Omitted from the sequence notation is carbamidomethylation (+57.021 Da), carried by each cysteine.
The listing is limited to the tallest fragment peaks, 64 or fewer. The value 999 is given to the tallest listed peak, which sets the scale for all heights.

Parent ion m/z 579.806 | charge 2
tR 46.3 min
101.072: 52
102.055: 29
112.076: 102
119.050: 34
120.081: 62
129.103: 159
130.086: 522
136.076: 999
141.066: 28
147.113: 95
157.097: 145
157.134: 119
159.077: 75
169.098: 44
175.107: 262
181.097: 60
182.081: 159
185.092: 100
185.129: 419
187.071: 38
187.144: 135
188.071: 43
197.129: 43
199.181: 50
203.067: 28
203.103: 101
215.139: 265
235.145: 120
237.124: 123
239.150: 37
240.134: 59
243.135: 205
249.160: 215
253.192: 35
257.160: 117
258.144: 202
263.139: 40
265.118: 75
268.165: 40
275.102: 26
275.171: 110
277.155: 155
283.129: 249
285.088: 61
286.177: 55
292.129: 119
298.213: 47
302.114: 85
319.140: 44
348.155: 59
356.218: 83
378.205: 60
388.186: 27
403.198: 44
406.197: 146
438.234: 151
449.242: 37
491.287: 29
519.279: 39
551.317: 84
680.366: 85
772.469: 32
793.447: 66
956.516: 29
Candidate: TTYLELYQK
Estimated confidence: 99%
Could also be: none close
Molecular formula: C54H83N11O17; Theoretical neutral mass: 1157.5968 Da; Intensity explained: 49%; Cleavages seen: 7 of 8; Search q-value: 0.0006; Protein's organism: Drosophila melanogaster; Residues whose order the peaks leave open: none
Peak identities:
101.072: 52 = Imm-Q
102.055: 29 = Imm-E
112.076: 102 = n/a
119.050: 34 = n/a
120.081: 62 = n/a
129.103: 159 = y1-H2O
130.086: 522 = y1-NH3
136.076: 999 = Imm-Y
141.066: 28 = n/a
147.113: 95 = y1
157.097: 145 = n/a
157.134: 119 = n/a
159.077: 75 = n/a
169.098: 44 = n/a
175.107: 262 = a2
181.097: 60 = n/a
182.081: 159 = n/a
185.092: 100 = b2-H2O
185.129: 419 = n/a
187.071: 38 = n/a
187.144: 135 = n/a
188.071: 43 = n/a
197.129: 43 = n/a
199.181: 50 = n/a
203.067: 28 = n/a
203.103: 101 = b2
215.139: 265 = n/a
235.145: 120 = n/a
237.124: 123 = n/a
239.150: 37 = n/a
240.134: 59 = n/a
243.135: 205 = n/a
249.160: 215 = n/a
253.192: 35 = n/a
257.160: 117 = y2-H2O
258.144: 202 = y2-NH3
263.139: 40 = n/a
265.118: 75 = n/a
268.165: 40 = n/a
275.102: 26 = n/a
275.171: 110 = y2
277.155: 155 = n/a
283.129: 249 = n/a
285.088: 61 = n/a
286.177: 55 = n/a
292.129: 119 = n/a
298.213: 47 = n/a
302.114: 85 = n/a
319.140: 44 = n/a
348.155: 59 = b3-H2O
356.218: 83 = internal-LEL
378.205: 60 = internal-TYL
388.186: 27 = internal-YLE-H2O
403.198: 44 = n/a
406.197: 146 = internal-YLE
438.234: 151 = y3
449.242: 37 = n/a
491.287: 29 = n/a
519.279: 39 = internal-YLEL
551.317: 84 = y4
680.366: 85 = y5
772.469: 32 = n/a
793.447: 66 = y6
956.516: 29 = y7

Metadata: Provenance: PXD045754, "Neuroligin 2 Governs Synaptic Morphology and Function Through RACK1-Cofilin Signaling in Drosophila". Sample species: Drosophila melanogaster. Experimental condition: extract: affinity pull-down. Protease: trypsin. Peptides were fragmented with HCD and the spectra were recorded on Q Exactive.